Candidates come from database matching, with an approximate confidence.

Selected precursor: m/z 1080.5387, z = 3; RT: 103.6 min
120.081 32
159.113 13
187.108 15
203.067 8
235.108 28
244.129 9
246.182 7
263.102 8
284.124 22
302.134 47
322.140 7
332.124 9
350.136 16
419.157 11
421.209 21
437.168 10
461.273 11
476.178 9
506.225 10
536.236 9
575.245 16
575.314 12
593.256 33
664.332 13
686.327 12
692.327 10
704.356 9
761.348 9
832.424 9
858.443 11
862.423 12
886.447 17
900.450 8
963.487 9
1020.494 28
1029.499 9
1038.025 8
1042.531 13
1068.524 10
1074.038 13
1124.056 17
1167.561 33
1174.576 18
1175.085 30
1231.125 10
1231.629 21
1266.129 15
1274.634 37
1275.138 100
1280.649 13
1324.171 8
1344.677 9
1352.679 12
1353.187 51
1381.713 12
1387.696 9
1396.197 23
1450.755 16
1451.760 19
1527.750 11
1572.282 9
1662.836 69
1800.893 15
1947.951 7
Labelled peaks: y2 +VK = 246.18, y4 +SQ = 461.27, y5 +N = 575.31, y6 +E = 704.36, y8 +GT = 862.42, y10 +GT = 1020.49, y11 +F = 1167.56, y12 +I = 1280.65, y14 +GL = 1450.76, y16 +PD = 1662.84, y17^2 +H = 900.45, y19^2 +QF = 1038.03, y21^2 +TA = 1124.06, y22^2 +T = 1174.58, y23^2 +L = 1231.13, y24^2 +S = 1274.63, y25^2 +V = 1324.17, y26^2 +G = 1352.68, y27^2 +S = 1396.20, b2 +VS = 187.11, b3 +D = 302.13, b5 +FS = 536.24, b6 +G = 593.26, b7 +V = 692.33, y19-NH3^2 = 1029.50, y24-NH3^2 = 1266.13, y27-NH3^2 = 1387.70, b3-H2O = 284.12, b6-H2O = 575.25, b8-H2O = 761.35, a2 = 159.11, a7 = 664.33, int SD = 203.07, int FS = 235.11, int SGV = 244.13, int DF = 263.10, int SDF-H2O = 332.12, int SDF = 350.14, int SDFS = 437.17, Imm-F = 120.08, y22^2 iso1 = 1175.09, y23^2 iso1 = 1231.63, y24^2 iso1 = 1275.14, y14 iso1 = 1451.76
Match: VSDFSGVSLTTAQFHPDGLIFGTGTENSQVK
Reliability: almost certain, 99%
Molecular formula: C143H219N37O49 | Mass error: +4.9 ppm | Intensity explained: 77% | Bonds covered: 21 of 30 | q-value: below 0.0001 | Organism: Trichoplusia ni | Neutral mass: 3238.594 Da

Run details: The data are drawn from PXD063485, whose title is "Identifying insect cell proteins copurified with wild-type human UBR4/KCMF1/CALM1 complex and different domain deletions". The analysed material came from Trichoplusia ni. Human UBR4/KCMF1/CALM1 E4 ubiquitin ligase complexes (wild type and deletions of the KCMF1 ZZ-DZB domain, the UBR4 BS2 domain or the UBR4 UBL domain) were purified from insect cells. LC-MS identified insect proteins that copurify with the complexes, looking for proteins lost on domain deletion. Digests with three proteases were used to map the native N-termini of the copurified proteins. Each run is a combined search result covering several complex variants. The peptides result from digestion with trypsin. Fragmentation: HCD; instrument: Orbitrap Exploris 480.